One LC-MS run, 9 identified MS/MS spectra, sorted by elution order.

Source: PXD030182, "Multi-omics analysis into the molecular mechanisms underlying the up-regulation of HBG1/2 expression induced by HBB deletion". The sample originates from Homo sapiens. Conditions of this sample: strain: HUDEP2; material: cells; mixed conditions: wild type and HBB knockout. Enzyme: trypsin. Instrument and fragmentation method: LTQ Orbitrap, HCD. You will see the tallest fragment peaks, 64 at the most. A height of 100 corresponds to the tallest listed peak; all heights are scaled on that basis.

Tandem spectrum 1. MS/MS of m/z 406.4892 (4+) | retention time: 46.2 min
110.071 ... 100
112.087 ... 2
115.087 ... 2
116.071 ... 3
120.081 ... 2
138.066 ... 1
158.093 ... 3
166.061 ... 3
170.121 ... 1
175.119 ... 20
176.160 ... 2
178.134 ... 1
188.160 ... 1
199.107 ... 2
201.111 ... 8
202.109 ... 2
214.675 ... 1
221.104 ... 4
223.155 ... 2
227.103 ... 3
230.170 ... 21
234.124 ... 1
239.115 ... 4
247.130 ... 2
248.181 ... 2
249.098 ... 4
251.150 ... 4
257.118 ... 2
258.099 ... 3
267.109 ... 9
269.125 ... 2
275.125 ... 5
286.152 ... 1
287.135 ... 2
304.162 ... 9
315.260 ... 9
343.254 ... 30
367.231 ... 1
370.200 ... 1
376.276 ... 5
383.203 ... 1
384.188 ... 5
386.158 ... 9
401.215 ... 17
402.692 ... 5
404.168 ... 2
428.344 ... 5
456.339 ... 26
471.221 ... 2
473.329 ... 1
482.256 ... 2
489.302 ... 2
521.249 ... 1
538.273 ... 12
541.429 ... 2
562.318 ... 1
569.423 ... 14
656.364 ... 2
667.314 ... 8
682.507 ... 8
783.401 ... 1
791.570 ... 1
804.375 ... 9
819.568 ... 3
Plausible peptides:
1) [+229.1629]-LILLHHEHPER - 99%
Fragment assignments: 110.071: imm(H); 343.254: b1; 456.339: b2; 230.170: cleaved tag; 175.119: y1; 401.215: y3; 569.423: b3; 538.273: y4; 386.158: HHE-18 internal; 315.260: a1; 304.162: y2; 267.109: HE internal; 804.375: y6; 201.111: y3^2; 682.507: b4; 667.314: y5; 275.125: HH internal; 384.188: y3-17; 402.692: y6^2; 428.344: a2; 249.098: HE-18 internal; 239.115: HE-28 internal; 251.150: LH internal; 227.103: PE internal; 158.093: y1-17; 819.568: b5; 199.107: PE-28 internal; 471.221: y7^2; 223.155: LH-28 internal; 112.087: imm(R-17); 247.130: HH-28 internal; 404.168: HHE internal; 287.135: y2-17; 541.429: a3; 286.152: y2-18; 383.203: y3-18; 521.249: y4-17; 791.570: a5

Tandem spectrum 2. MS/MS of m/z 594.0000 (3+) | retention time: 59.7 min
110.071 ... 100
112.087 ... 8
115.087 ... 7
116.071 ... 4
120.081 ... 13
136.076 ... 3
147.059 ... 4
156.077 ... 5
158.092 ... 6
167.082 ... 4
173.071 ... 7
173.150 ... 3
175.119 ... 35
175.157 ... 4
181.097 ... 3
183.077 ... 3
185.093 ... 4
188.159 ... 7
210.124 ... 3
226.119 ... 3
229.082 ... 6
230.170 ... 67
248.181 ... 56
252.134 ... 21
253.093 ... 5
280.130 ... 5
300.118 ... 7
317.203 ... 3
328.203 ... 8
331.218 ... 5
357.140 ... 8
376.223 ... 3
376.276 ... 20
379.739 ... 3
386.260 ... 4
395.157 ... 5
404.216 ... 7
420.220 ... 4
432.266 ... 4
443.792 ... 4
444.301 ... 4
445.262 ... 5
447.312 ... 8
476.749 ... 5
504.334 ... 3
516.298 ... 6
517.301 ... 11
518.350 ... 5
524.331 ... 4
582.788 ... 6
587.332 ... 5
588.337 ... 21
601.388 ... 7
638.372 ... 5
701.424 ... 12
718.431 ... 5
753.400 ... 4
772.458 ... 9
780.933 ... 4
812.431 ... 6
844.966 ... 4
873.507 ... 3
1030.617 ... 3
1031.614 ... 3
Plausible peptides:
1) [+229.1629]-C[+71.0371]LALATHDNPLRR - 90%
Fragment assignments: 110.071: imm(H); 230.170: cleaved tag; 175.119: y1; 588.337: b3; 701.424: b4; 517.301: b2; 772.458: b5; 112.087: imm(R-17); 328.203: y5^2; 404.216: b1; 158.092: y1-17; 638.372: y5-17; 331.218: y2; 753.400: y6-17; 524.331: y4-17; 444.301: y3; 376.223: a1; 873.507: b6

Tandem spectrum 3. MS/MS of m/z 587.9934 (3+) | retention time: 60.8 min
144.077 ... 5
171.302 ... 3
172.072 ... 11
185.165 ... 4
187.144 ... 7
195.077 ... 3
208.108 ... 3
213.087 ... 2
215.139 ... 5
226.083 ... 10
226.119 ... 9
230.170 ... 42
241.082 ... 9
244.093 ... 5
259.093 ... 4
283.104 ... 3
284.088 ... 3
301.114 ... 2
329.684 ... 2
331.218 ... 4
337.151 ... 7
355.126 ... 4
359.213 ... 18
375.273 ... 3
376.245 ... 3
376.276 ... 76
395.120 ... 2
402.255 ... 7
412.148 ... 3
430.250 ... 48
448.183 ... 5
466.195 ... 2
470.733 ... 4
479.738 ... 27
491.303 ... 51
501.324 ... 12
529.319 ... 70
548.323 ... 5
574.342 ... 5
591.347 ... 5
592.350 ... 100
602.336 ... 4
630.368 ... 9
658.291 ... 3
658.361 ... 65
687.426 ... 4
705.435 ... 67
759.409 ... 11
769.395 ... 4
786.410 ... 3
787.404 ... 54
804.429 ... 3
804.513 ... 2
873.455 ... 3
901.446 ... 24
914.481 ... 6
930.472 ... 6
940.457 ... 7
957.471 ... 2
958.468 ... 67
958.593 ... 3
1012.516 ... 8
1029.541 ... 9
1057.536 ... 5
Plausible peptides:
1) [+229.1629]-EAVEENGVITDK[+229.1629] - 99%
Fragment assignments: 592.350: y3; 376.276: y1; 529.319: b3; 958.468: b7; 705.435: y4; 658.361: b4; 787.404: b5; 491.303: y2; 430.250: b2; 230.170: cleaved tag; 901.446: b6; 359.213: b1; 501.324: a3; 759.409: a5; 172.072: NG internal; 226.083: EN-18 internal; 630.368: a4; 1029.541: a8; 241.082: EE-18 internal; 402.255: a2; 940.457: b7-18; 187.144: IT-28 internal; 930.472: a7; 144.077: NG-28 internal; 1057.536: b8; 215.139: IT internal; 244.093: EN internal; 574.342: y3-18; 331.218: a1; 687.426: y4-18; 259.093: EE internal; 769.395: b5-18; 873.455: a6; 283.104: ENG-18 internal; 301.114: ENG internal

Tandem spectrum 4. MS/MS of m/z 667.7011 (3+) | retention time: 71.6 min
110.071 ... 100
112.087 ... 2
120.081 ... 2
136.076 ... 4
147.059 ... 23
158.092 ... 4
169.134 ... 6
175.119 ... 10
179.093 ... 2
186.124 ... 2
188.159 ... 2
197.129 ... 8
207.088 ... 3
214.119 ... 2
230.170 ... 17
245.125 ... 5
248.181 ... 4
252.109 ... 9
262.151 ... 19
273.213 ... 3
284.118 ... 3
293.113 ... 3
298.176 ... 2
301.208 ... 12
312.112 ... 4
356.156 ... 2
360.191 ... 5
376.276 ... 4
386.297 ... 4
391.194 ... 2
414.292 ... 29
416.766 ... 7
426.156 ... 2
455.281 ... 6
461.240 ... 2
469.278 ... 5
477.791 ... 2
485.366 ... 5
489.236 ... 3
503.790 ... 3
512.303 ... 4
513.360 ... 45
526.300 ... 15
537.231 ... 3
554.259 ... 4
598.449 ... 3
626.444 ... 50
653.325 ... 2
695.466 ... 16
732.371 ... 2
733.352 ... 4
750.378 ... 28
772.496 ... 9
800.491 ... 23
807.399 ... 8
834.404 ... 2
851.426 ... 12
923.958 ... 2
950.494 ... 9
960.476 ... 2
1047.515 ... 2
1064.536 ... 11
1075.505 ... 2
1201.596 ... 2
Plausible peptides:
1) [+229.1629]-AIVLC[+71.0371]HNVTPVYESR - 90%
Fragment assignments: 110.071: imm(H); 626.444: b4; 513.360: b3; 414.292: b2; 750.378: y6; 800.491: b5; 262.151: y2; 230.170: cleaved tag; 526.300: b7^2; 851.426: y7; 301.208: b1; 1064.536: y9; 175.119: y1; 772.496: a5; 950.494: y8; 252.109: HN internal; 197.129: PV internal; 169.134: PV-28 internal; 245.125: y2-17; 469.278: b6^2; 485.366: a3; 360.191: PVY internal; 158.092: y1-17; 386.297: a2; 136.076: imm(Y); 554.259: y4; 733.352: y6-17; 312.112: C[+71.0371]H internal; 537.231: y4-17; 284.118: C[+71.0371]H-28 internal; 293.113: YE internal; 273.213: a1; 489.236: PVYE internal; 598.449: a4; 1047.515: y9-17; 461.240: TPVY internal; 112.087: imm(R-17); 186.124: NV-28 internal; 214.119: NV internal; 653.325: y5; 1201.596: y10; 834.404: y7-17; 426.156: C[+71.0371]HN internal; 298.176: VTP internal; 391.194: y3; 732.371: y6-18

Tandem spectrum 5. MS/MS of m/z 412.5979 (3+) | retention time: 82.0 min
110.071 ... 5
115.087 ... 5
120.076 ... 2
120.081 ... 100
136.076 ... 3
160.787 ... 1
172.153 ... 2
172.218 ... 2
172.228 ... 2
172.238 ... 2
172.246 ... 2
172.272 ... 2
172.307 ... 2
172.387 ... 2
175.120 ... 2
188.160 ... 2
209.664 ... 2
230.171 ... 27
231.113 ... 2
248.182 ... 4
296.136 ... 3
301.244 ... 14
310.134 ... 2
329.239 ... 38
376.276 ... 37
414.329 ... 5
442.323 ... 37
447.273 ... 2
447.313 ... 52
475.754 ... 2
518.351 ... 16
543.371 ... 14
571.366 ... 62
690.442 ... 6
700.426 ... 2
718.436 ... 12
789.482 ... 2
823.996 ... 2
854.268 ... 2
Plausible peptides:
1) [+229.1629]-VIEFAAK[+229.1629] - 99%
Fragment assignments: 120.081: imm(F); 571.366: b3; 447.313: y2; 329.239: b1; 376.276: y1; 442.323: b2; 230.171: cleaved tag; 518.351: y3; 543.371: a3; 301.244: a1; 718.436: b4; 690.442: a4; 414.329: a2; 700.426: b4-18

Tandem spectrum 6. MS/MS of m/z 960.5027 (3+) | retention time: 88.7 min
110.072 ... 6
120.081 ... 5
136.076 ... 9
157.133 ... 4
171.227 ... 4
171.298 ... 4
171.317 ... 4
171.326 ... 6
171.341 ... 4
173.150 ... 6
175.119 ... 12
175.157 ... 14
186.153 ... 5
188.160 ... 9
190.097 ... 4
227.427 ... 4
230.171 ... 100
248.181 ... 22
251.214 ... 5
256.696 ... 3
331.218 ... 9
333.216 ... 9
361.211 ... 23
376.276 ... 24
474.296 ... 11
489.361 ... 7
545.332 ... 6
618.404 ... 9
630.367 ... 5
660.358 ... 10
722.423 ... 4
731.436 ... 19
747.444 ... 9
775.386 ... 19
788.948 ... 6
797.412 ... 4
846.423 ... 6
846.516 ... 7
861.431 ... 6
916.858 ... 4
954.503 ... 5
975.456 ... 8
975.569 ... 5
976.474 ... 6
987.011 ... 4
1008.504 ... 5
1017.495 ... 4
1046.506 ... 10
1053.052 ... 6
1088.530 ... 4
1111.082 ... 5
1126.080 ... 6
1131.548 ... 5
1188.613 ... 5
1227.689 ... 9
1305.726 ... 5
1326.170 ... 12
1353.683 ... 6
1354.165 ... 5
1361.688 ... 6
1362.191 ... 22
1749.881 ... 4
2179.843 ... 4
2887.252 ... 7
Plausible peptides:
1) [+229.1629]-MLADDAEAGAEDEK[+229.1629]EVEELK[+229.1629] - 99%
Fragment assignments: 230.171: cleaved tag; 376.276: y1; 361.211: b1; 775.386: b5; 731.436: y8^2; 474.296: b2; 660.358: b4; 1046.506: b8; 747.444: y4; 333.216: a1; 618.404: y3; 975.456: b7; 489.361: y2; 846.516: y5; 846.423: b6; 1053.052: y15^2; 545.332: b3; 788.948: y9^2; 975.569: y6; 1131.548: b17^2; 954.503: precursor-18^3; 722.423: y8-18^2; 1017.495: b15^2

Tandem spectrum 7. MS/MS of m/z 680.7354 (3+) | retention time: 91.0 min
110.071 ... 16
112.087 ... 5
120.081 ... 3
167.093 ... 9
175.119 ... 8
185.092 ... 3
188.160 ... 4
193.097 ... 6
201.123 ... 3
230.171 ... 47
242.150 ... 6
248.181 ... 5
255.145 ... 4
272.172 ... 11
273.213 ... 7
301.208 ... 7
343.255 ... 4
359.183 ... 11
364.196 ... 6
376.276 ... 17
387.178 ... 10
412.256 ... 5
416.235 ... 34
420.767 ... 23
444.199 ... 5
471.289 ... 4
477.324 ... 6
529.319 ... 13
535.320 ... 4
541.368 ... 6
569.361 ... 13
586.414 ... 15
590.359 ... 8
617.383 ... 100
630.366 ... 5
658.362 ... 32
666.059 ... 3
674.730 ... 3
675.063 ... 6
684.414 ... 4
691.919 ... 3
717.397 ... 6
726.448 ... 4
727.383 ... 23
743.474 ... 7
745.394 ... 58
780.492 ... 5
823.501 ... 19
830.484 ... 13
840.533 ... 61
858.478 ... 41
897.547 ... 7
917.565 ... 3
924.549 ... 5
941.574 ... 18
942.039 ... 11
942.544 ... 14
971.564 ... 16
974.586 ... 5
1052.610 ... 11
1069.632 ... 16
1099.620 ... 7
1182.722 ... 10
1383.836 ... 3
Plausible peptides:
1) [+229.1629]-ADLESLLQTPGGK[+229.1629]PR - 99%
Fragment assignments: 840.533: y6; 745.394: b5; 230.171: cleaved tag; 858.478: b6; 416.235: b2; 658.362: b4; 727.383: b5-18; 420.767: y6^2; 823.501: y6-17; 941.574: y7; 1069.632: y8; 971.564: b7; 830.484: a6; 529.319: b3; 569.361: PGGK[+229.1629] internal; 272.172: y2; 1052.610: y8-17; 1182.722: y9; 175.119: y1; 273.213: a1; 301.208: b1; 743.474: y5; 1099.620: b8; 717.397: a5; 242.150: LQ internal; 675.063: precursor-17^3; 412.256: y6-17^2; 630.366: a4; 112.087: imm(R-17); 924.549: y7-17; 726.448: y5-17; 471.289: y7^2; 255.145: y2-17; 535.320: y8^2; 691.919: y11^2; 674.730: precursor-18^3; 201.123: SL internal

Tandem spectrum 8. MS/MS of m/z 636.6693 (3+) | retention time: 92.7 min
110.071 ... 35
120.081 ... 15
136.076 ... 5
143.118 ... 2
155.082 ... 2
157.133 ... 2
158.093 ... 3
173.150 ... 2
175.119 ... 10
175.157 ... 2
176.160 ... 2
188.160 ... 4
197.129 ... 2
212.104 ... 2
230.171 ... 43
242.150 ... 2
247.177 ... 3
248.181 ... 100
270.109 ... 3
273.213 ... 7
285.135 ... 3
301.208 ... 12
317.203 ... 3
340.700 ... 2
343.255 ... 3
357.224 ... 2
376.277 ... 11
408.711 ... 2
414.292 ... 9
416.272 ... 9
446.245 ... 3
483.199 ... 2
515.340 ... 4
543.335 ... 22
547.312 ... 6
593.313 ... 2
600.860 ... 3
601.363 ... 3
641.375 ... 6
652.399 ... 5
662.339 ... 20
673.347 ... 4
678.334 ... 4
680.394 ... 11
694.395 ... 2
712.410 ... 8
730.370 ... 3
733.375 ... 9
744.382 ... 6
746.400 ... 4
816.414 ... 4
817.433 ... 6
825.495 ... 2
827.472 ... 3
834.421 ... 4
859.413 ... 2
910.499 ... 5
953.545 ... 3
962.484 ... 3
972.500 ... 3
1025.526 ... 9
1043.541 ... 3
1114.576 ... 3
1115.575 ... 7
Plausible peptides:
1) [+229.1629]-SVM[+15.9949]DATQIAGLNC[+71.0371]LR - 90%
Fragment assignments: 230.171: cleaved tag; 175.119: y1; 416.272: b2; 817.433: y7; 673.347: y12^2; 678.334: b4; 746.400: y6; 317.203: b1; 158.093: y1-17

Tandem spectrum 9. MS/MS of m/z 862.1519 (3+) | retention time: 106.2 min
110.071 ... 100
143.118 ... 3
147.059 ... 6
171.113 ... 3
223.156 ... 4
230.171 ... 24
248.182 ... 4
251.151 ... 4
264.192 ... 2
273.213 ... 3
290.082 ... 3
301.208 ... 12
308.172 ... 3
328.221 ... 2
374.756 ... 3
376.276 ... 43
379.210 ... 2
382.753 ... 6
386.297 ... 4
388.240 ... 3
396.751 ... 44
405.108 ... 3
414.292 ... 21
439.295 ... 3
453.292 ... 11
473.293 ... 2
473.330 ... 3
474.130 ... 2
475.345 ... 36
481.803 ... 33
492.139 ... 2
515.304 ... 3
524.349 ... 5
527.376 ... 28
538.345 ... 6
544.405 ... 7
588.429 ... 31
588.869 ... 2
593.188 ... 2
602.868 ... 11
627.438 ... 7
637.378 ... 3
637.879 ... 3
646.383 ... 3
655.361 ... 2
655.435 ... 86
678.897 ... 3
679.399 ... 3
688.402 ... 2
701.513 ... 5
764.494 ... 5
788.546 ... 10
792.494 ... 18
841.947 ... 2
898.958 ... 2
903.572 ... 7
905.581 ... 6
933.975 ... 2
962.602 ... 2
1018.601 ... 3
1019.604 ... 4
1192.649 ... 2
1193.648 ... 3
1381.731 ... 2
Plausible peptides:
1) [+229.1629]-AILQHLGLESTC[+71.0371]DDSIIVK[+229.1629] - 90%
Fragment assignments: 110.071: imm(H); 655.435: b4; 396.751: b5^2; 376.276: y1; 475.345: y2; 481.803: b7^2; 588.429: y3; 527.376: b3; 230.171: cleaved tag; 414.292: b2; 792.494: b5; 301.208: b1; 453.292: b6^2; 602.868: b9^2; 788.546: y5; 627.438: a4; 903.572: y6; 538.345: b8^2; 905.581: b6; 764.494: a5; 701.513: y4; 251.151: HL internal; 386.297: a2; 223.156: HL-28 internal; 1019.604: y7 isotope; 1018.601: y7; 646.383: b10^2; 273.213: a1; 637.879: b10-18^2 isotope; 405.108: C[+71.0371]DD internal; 143.118: LG-28 internal; 388.240: b5-17^2; 1193.648: y8 isotope; 637.378: b10-18^2; 171.113: LG internal; 290.082: C[+71.0371]D internal; 308.172: HLG internal; 1192.649: y8; 473.293: b7-17^2; 898.958: b14^2; 962.602: b7; 492.139: C[+71.0371]DDS internal; 379.210: LQH internal